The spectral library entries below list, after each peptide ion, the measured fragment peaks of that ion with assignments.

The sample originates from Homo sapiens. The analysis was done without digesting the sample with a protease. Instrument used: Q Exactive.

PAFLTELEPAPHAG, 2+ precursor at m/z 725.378
(102.056 81) Imm-E
(110.072 156) Imm-H
(116.071 82)
(120.081 529) Imm-F
(129.103 90)
(130.051 60)
(133.086 55)
(141.103 456) a2
(143.082 53)
(147.077 82) y2
(155.082 114)
(169.098 999) b2
(169.134 54)
(171.077 110)
(173.093 52)
(183.150 66)
(197.129 123)
(207.124 103) int PH-CO
(226.119 82)
(227.102 70) int EP
(231.098 66) int TE
(233.165 94)
(234.108 54)
(235.120 542) int PH
(271.144 109)
(284.136 140) y3
(294.120 117)
(306.156 90) int APH
(316.166 899) b3
(325.153 136)
(331.115 91)
(344.198 101)
(355.160 89)
(363.178 114) y4-H2O
(381.189 957) y4
(392.197 109)
(401.256 208) a4
(403.207 118) int PAPH
(429.252 138) b4
(452.224 71) y5
(473.234 85)
(474.248 149) int PAPHA
(489.254 76)
(491.265 129)
(512.291 96) b5-H2O
(549.280 869) y6
(623.309 73)
(641.328 127) y12^2+
(659.341 84) b6
(660.311 257) y7-H2O
(681.417 179)
(754.405 59) b7-H2O
(772.421 59) b7
(791.405 189) y8
(845.411 62)
(875.426 75)
(901.464 58) b8
(902.451 73)
(920.444 163) y9
(1021.499 489) y10
(1134.589 208) y11
(1281.647 123) y12
(1735.933 72)
(1763.940 58)
Match confidence: very likely

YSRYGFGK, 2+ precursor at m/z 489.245
(69.096 91)
(70.066 941)
(72.082 176)
(84.045 128)
(84.082 616) Imm-K-NH3
(86.061 211)
(86.097 999)
(89.060 56)
(102.056 131)
(110.072 209)
(112.087 57) Imm-R-NH3
(115.087 488)
(116.071 95)
(120.081 309) Imm-F
(126.055 79)
(126.092 94)
(129.103 620) y1-H2O
(130.087 267) y1-NH3
(136.076 687) Imm-Y
(144.066 64)
(147.113 224) y1
(155.082 140)
(169.134 68)
(171.077 130)
(173.093 72)
(175.120 83)
(183.113 103)
(186.124 91) y2-H2O
(199.108 106)
(204.135 215) y2
(215.139 75)
(223.108 76) a2
(229.119 75)
(240.207 81)
(253.166 101)
(254.151 67)
(285.156 290)
(314.172 80)
(343.208 86)
(393.177 104)
(407.205 87) b3
(408.221 67) y4
(453.244 58)
(504.258 71)
(552.250 66)
(599.290 74)
(617.295 119)
(627.286 112) b5
(641.297 136)
(682.291 100)
(726.390 147)
(731.376 58)
(746.365 520) a6
(774.360 141) b6
(796.387 75)
(803.384 163) a7
(814.425 197) y7
(826.407 108)
(828.411 200)
(831.381 193) b7
(849.395 106)
(949.485 67)
(959.475 96)
(977.495 651)
Match confidence: near certain